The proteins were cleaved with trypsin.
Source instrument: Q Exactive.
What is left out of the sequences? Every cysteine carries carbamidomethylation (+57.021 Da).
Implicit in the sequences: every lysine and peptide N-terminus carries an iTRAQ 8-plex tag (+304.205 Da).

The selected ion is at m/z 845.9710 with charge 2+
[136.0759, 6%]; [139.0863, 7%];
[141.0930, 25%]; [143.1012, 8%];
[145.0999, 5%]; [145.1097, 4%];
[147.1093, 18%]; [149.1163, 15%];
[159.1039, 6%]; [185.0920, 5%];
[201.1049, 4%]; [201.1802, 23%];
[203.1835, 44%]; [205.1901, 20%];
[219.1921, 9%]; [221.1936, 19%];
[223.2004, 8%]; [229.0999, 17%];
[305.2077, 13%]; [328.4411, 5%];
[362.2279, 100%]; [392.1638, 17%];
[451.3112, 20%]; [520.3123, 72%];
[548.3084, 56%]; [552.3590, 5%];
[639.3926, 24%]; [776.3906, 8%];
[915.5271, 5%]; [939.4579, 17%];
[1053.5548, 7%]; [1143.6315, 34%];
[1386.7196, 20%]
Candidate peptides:
1. GWPMYLSTK - 99%
PTMs: only the fixed ones | Molecular formula: C65[13C]14H123N17[15N]2O19S | Error: -5.9 ppm | Explained intensity: 59% | Protein: Isocitrate dehydrogenase 1 (idh1, A0A140ZY62) | Protein positions: 192-200 | Organism: Ctenopharyngodon idella | Order not shown by the fragments: P3-M4
Assigned peaks:
| m/z | ion |
|---|---|
| 451.3112 | y1 |
| 552.3590 | y2 |
| 639.3926 | y3 |
| 915.5271 | y5 |
| 1143.6315 | y7 |
| 362.2279 | b1 |
| 548.3084 | b2 |
| 776.3906 | b4 |
| 939.4579 | b5 |
| 520.3123 | a2 |
| 201.1049 | int. PM-CO |
| 229.0999 | int. PM |
| 136.0759 | immonium Y |
| 305.2077 | tag ion |